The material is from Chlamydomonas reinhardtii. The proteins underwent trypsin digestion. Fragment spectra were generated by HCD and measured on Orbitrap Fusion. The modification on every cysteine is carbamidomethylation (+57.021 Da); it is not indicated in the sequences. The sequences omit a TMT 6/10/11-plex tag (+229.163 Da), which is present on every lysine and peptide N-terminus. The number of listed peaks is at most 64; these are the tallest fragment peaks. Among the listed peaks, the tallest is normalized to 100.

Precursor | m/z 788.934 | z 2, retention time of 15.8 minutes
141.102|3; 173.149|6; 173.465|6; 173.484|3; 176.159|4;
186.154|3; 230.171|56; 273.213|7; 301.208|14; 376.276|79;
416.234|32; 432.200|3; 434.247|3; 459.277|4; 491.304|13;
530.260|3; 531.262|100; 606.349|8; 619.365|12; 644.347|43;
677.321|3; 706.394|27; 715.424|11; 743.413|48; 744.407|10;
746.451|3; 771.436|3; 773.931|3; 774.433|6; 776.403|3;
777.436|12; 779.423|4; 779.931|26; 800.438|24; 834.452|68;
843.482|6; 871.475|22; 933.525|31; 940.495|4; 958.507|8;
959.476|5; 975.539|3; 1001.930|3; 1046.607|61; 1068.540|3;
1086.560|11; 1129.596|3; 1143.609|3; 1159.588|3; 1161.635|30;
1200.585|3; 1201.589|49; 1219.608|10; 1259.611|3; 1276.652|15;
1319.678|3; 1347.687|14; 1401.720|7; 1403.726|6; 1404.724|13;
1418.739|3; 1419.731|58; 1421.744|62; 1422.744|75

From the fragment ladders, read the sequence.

Given a precursor m/z of 788.934 and a charge of 2+, the neutral mass equals 1575.853 Da.

y ladder (C-terminus first), start = water + proton (19.018):
y1 376.276: +357.258 = K(+229.16)
y2 491.304: +115.028 = D
y3 619.365: +128.061 = Q
y4 706.394: +87.029 = S
y5 777.436: +71.042 = A
y6 834.452: +57.016 = G
y7 933.525: +99.073 = V
y8 1046.607: +113.082 = L/I
y9 1161.635: +115.028 = D
y10 1276.652: +115.017 = D
End of the y ladder to MH+: 300.21 = A with the terminal +229.16

b-ion ladder, read starting at the N-terminus, from a single proton (1.007):
b1 301.208: +300.201 = A with the terminal +229.16
b2 416.234: +115.026 = D
b3 531.262: +115.028 = D
b4 644.347: +113.085 = L/I
b5 743.413: +99.066 = V
b6 800.438: +57.025 = G
b7 871.475: +71.037 = A
b8 958.507: +87.032 = S
b9 1086.560: +128.053 = Q
b10 1201.589: +115.029 = D
The gap from the last b ion to the whole peptide (MH+, less water) is 357.26, which corresponds to K(+229.16)

For the matched peptide, ADDLVGASQDK, the calculated mass is 1575.851 Da. Note that the steps do not separate L from I.

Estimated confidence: 0.99
Fragment ions:
| m/z | ion |
|---|---|
| 376.276 | y1 |
| 491.304 | y2 |
| 619.365 | y3 |
| 706.394 | y4 |
| 777.436 | y5 |
| 834.452 | y6 |
| 933.525 | y7 |
| 1046.607 | y8 |
| 1161.635 | y9 |
| 1276.652 | y10 |
| 301.208 | b1 |
| 416.234 | b2 |
| 531.262 | b3 |
| 644.347 | b4 |
| 743.413 | b5 |
| 800.438 | b6 |
| 871.475 | b7 |
| 958.507 | b8 |
| 1086.560 | b9 |
| 1201.589 | b10 |
| 940.495 | b8-H2O |
| 273.213 | a1 |
| 715.424 | a5 |
| 843.482 | a7 |
| 779.931 | parent-H2O(2+) |
| 230.171 | intact tag |